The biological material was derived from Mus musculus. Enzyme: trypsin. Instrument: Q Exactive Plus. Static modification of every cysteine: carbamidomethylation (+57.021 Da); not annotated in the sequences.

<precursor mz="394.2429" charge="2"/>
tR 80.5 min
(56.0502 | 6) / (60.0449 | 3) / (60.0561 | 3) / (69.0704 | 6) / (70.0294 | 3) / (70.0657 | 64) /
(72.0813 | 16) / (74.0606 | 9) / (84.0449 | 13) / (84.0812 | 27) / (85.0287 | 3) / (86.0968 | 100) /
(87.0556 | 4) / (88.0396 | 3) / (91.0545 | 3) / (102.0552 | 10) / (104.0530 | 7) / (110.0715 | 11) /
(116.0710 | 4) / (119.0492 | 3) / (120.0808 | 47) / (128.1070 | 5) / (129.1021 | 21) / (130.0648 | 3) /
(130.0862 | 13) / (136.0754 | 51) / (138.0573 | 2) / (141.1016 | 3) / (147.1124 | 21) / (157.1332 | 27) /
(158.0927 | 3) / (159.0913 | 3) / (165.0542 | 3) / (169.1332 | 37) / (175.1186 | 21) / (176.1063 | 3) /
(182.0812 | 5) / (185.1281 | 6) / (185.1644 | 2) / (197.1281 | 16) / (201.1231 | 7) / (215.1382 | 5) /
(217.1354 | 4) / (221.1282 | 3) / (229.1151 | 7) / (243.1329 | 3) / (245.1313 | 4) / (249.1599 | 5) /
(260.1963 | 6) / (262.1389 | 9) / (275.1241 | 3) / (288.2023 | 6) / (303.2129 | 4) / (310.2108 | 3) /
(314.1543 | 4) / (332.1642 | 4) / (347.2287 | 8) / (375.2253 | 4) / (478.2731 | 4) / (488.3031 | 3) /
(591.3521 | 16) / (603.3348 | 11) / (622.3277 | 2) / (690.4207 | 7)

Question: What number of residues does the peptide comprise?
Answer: It contains 7 residues.

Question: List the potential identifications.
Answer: PVLMSLK
Match confidence: 99%

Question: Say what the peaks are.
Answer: {"60.04": "immonium S", "70.07": "immonium P", "72.08": "immonium V", "84.08": "immonium K-NH3", "86.10": "immonium L/I", "104.05": "immonium M", "129.10": "y1-H2O", "130.09": "y1-NH3", "147.11": "y1", "169.13": "a2", "197.13": "b2", "201.12": "int(SL)", "217.14": "int(LM-CO)", "245.13": "int(LM)", "260.20": "y2", "310.21": "b3", "314.15": "int(LMS-H2O)", "332.16": "int(LMS)", "347.23": "y3", "478.27": "y4", "591.35": "y5", "690.42": "y6"}

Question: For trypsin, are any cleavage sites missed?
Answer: None present.